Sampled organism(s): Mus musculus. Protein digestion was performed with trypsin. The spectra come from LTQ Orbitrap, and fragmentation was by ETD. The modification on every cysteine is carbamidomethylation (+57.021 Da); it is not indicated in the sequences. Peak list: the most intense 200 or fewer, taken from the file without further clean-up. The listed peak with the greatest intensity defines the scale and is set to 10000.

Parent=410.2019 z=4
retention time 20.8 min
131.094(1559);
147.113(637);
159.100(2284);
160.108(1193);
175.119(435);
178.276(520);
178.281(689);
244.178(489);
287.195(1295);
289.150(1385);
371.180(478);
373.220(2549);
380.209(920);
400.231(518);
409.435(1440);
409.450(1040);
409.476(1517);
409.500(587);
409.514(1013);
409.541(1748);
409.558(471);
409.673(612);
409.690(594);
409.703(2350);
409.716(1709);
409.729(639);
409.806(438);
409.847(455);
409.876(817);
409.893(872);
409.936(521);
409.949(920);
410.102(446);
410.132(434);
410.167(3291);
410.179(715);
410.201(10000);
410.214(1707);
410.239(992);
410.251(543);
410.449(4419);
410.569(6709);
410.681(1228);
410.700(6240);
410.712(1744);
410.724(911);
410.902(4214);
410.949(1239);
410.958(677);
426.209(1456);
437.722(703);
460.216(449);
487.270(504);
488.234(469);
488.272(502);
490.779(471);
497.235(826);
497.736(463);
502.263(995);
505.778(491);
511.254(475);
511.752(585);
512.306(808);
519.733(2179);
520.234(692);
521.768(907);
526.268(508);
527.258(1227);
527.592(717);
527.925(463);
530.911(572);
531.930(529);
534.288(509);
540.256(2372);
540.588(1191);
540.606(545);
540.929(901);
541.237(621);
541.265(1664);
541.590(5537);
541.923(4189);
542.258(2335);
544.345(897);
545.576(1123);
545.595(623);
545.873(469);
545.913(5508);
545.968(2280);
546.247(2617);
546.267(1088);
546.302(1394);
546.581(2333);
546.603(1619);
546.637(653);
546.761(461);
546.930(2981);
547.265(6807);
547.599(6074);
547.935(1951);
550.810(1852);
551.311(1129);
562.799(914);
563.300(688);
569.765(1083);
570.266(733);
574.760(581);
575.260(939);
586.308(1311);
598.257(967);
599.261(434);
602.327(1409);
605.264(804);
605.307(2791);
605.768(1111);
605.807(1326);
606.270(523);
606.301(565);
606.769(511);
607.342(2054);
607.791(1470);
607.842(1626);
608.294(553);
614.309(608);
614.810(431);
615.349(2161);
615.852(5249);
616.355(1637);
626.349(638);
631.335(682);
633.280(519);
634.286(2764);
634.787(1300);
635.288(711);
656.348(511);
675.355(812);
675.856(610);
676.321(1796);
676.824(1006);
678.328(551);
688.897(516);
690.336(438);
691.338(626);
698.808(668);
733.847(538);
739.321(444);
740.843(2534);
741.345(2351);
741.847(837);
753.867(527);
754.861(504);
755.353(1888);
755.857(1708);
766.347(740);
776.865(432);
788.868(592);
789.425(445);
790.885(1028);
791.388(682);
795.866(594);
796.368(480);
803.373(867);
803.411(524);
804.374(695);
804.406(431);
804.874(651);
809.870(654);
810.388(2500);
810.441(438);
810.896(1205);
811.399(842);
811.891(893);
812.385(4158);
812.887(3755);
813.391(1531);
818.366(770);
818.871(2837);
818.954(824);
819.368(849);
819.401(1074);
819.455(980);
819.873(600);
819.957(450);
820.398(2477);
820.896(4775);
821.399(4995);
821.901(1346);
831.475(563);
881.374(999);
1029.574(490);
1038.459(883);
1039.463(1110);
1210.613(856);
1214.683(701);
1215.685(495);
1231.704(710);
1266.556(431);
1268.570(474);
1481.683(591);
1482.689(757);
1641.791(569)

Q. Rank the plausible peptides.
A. AAEHNGAPDRTEEIK, probability 99%

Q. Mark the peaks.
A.
| m/z | ion |
|---|---|
| 147.11 | y1 |
| 131.09 | z1 |
| 244.18 | z2 |
| 373.22 | z3 |
| 502.26 | z4 |
| 380.21 | z6²⁺ |
| 437.72 | z7²⁺ |
| 521.77 | z9²⁺ |
| 160.11 | c2 |
| 289.15 | c3 |
| 426.21 | c4 |
| 754.86 | c14²⁺ |
| 159.10 | c2-H |
| 410.20 | precursor⁴⁺ |
| 546.60 | precursor³⁺ |
| 819.40 | precursor²⁺ |

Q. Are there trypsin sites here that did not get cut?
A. Number missed: 1, directly after R10.

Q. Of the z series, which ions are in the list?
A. z1, z2, z3, z4, z6, z7 and z9.